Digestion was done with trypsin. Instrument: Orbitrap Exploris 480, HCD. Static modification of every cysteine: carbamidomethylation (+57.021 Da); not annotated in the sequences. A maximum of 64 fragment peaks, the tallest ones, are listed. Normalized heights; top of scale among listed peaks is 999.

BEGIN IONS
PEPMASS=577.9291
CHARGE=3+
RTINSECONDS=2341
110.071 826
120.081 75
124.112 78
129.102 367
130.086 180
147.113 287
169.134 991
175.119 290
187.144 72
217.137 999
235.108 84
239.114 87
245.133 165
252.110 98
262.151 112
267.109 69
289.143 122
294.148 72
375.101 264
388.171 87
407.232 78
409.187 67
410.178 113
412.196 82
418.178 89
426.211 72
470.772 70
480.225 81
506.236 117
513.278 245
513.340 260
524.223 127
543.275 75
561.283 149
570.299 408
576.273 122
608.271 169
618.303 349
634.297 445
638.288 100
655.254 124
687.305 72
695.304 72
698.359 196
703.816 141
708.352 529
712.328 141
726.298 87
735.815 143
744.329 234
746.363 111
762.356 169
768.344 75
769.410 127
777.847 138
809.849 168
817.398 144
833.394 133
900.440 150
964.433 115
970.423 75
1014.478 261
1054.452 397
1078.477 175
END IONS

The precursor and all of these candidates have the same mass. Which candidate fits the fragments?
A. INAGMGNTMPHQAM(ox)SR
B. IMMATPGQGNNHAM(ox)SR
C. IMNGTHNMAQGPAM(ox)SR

Answer: C, IMNGTHNMAQGPAM(ox)SR.

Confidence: 0.99
Fragment annotation: 110.071 (immonium H); 175.119 (y1); 217.137 (a2); 245.133 (b2); 262.151 (y2); 289.143 (y5++); 409.187 (y3); 410.178 (NGTH internal); 480.225 (y4); 513.278 (y5-CH4SO); 570.299 (y6-CH4SO); 576.273 (y11-CH4SO++); 608.271 (y11++); 634.297 (y6); 687.305 (y13++); 698.359 (y7-CH4SO); 712.328 (y14-CH4SO++); 735.815 (b14++); 744.329 (y14++); 762.356 (y7); 768.344 (b7); 777.847 (y15-CH4SO++); 809.849 (y15++); 833.394 (y8); 900.440 (y9-CH4SO); 964.433 (y9); 970.423 (b9); 1014.478 (y10-CH4SO); 1078.477 (y10)